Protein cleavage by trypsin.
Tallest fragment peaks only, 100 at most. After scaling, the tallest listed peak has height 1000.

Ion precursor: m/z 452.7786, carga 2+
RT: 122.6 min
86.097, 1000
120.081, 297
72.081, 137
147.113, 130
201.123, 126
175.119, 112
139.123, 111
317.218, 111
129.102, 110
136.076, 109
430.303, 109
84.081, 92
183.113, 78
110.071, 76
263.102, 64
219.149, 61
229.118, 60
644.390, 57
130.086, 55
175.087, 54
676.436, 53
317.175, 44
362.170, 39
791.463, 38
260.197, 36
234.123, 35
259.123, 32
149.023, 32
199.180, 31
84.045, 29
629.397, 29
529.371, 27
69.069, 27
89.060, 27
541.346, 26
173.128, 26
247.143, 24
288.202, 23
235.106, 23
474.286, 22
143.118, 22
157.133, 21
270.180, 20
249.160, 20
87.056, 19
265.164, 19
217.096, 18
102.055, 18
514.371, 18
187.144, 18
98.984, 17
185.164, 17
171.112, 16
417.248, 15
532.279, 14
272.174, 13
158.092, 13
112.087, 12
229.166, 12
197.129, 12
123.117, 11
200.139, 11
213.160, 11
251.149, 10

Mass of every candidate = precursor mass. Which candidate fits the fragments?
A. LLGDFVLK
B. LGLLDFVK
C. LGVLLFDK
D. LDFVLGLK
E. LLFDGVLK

Candidate D.

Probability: 99%
Matched peaks: imm V = 72.081 | imm K-NH3 = 84.081 | imm L/I = 86.097 | imm F = 120.081 | y(1)-H2O = 129.102 | y(1)-NH3 = 130.086 | int LG-CO = 143.118 | y(1) = 147.113 | int LG = 171.112 | int VL-CO = 185.164 | a(2) = 201.123 | int VL = 213.160 | int FV-CO = 219.149 | b(2) = 229.118 | int DF-CO = 235.106 | int FV = 247.143 | y(2) = 260.197 | int DF = 263.102 | int VLG = 270.180 | y(3) = 317.218 | int DFV = 362.170 | int FVLG = 417.248 | y(4) = 430.303 | y(5) = 529.371 | y(6) = 676.436 | y(7) = 791.463